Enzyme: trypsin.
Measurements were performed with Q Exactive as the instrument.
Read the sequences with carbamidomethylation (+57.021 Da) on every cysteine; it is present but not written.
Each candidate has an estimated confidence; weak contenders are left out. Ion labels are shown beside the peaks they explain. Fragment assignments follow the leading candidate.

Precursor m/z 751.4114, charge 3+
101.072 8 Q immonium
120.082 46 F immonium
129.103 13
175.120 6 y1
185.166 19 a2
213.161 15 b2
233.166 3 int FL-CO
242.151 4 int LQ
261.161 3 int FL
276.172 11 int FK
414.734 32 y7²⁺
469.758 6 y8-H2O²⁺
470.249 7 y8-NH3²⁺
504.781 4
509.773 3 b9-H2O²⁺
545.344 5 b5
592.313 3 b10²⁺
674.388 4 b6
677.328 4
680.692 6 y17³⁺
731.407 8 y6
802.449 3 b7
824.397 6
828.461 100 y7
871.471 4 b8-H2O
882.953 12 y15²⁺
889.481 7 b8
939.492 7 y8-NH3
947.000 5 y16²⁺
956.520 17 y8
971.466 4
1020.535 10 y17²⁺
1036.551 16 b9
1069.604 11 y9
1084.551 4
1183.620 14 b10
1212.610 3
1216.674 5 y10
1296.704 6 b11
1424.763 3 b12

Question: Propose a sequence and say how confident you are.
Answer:
1) LVFKGEQSFFLQPGEKLER - near certain